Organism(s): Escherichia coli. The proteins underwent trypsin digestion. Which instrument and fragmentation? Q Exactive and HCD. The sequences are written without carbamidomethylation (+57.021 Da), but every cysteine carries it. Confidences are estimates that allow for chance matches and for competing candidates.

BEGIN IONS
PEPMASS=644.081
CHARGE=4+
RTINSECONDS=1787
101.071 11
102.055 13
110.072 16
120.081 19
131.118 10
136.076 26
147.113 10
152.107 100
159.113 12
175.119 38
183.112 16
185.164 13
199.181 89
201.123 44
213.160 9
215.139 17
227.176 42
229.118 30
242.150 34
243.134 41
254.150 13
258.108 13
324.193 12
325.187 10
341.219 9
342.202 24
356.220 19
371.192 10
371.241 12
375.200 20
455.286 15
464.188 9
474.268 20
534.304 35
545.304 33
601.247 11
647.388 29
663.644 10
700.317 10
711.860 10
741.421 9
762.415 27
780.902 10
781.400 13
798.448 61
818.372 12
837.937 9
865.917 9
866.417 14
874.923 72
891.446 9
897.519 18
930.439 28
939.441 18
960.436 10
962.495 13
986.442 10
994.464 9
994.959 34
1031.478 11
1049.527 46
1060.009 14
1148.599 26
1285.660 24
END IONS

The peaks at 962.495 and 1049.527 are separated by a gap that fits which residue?
A difference of 87.032 is observed; it matches serine (S), residue mass 87.032.

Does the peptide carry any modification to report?
Yes, record crotonylation on K20.

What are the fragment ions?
{"y1": 175.12, "y2": 371.24, "y3": 534.30, "y4": 647.39, "y5": 762.42, "y7": 962.50, "y8": 1049.53, "y9": 1148.60, "y10": 1285.66, "y11²⁺": 711.86, "y14²⁺": 874.92, "y15²⁺": 939.44, "y17²⁺": 1060.01, "b2": 227.18, "b3": 356.22, "b4": 455.29, "y14-H2O²⁺": 865.92, "y15-H2O²⁺": 930.44, "y16-H2O²⁺": 994.46, "y16-NH3²⁺": 994.96, "a2": 199.18, "internal-VL-CO": 185.16, "internal-EV-CO": 201.12, "internal-VL": 213.16, "internal-LE-CO": 215.14, "internal-EV": 229.12, "internal-LQ": 242.15, "internal-LE": 243.13, "internal-QE": 258.11, "internal-LEV-H2O": 324.19, "internal-VLQ": 341.22, "internal-LEV": 342.20, "internal-LQE": 371.19, "internal-PDNH": 464.19, "internal-PDNHH": 601.25, "internal-PDNHHV": 700.32, "immonium Q": 101.07, "immonium E": 102.06, "immonium H": 110.07, "immonium Y": 136.08, "y14-H2O²⁺ M+1": 866.42}

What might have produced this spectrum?
ILEVLQEPDNHHVSAEDLYK(+68.03)R - confident

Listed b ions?
b2, b3 and b4.

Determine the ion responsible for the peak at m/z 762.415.
You are looking at y5 at m/z 762.415, which corresponds to the last 5 residues (DLYKR), charge 1+.